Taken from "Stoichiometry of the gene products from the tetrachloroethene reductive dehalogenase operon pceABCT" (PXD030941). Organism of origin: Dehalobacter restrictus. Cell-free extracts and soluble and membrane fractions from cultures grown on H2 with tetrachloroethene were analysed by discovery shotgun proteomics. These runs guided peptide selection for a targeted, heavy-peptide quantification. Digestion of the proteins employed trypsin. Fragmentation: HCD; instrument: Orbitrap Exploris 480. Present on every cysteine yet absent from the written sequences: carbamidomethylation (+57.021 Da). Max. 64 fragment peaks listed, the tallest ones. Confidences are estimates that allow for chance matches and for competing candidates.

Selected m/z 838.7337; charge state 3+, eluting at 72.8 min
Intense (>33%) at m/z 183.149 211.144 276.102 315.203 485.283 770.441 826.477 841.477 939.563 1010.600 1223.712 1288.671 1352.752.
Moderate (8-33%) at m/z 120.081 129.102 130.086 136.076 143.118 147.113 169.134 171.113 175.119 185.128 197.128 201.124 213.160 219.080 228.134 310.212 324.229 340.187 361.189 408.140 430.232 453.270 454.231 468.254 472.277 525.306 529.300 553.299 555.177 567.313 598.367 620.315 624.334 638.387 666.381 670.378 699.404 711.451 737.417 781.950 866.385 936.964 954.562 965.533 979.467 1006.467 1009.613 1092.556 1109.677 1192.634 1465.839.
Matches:
1. GVGFNAMTEVYEDM[+15.9949]IAAGIVDPAK	0.85
2. GVGFNAM[+15.9949]TEVYEDMIAAGIVDPAK	0.05
The fragments leave the site open.
Calculated mass: 2513.1818 Da | Cleavages seen: 10 of 23 | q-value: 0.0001 | Source protein: Chaperonin GroEL (groL, A0A857DKG4) | Position in protein: 472-495 | Order taken from the database: G1-F4, N5-V10, Y11-M14, G18-I19, P22-A23
Interpreted peaks under the best match: y3+ 315.203 | y9+ 841.477 | y8+ 770.441 | imm Y 136.076 | y7+ 699.404 | imm F 120.081 | a2+ 129.102 | y4+ 430.232 | y1+ 147.113 | y10+ 954.562 | b10+ 1006.467 | y5+ 529.300 | int YED 408.140 | int YEDM[+15.9949] 555.177 | y2-NH3+ 201.124 | b4+ 361.189 | y1-NH3+ 130.086